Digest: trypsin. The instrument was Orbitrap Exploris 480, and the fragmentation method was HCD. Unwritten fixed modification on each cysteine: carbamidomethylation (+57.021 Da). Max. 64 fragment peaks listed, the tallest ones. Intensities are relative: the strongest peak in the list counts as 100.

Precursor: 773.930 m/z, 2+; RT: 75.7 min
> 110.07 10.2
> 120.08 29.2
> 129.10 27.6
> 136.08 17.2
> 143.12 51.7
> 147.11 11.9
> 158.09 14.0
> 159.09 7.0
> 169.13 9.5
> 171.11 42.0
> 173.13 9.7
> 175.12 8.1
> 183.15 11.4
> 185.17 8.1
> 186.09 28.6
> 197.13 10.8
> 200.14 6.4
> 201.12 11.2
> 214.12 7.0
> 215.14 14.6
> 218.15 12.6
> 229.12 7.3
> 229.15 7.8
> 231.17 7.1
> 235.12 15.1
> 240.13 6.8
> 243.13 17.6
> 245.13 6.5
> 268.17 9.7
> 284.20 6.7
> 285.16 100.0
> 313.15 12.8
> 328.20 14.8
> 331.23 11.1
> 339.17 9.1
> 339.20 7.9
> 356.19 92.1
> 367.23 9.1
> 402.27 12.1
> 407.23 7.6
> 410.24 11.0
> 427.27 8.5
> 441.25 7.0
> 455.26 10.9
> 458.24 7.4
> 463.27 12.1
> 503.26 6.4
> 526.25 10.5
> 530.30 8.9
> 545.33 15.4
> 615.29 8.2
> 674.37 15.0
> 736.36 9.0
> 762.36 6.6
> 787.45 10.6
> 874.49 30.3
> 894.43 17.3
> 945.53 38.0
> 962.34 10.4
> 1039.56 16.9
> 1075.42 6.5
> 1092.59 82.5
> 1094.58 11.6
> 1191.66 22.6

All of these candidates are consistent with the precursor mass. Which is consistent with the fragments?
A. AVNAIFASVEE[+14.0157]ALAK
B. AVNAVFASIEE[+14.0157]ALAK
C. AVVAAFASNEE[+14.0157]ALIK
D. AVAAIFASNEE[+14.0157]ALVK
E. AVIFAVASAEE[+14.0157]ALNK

Answer: B

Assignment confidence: very likely
Peak labels: imm. F 120.08; y1-H2O 129.10; a2 143.12; y1 147.11; int(NA-CO) 158.09; b2 171.11; int(NA) 186.09; y2-H2O 200.14; y2-NH3 201.12; int(VN) 214.12; int(IE-CO) 215.14; y2 218.15; int(IE) 243.13; b3 285.16; a4 328.20; y3 331.23; b4-NH3 339.17; b4 356.19; y4 402.27; a5 427.27; b5 455.26; y5 545.33; y6 674.37; y7 787.45; y8 874.49; y9 945.53; y10 1092.59; y11 1191.66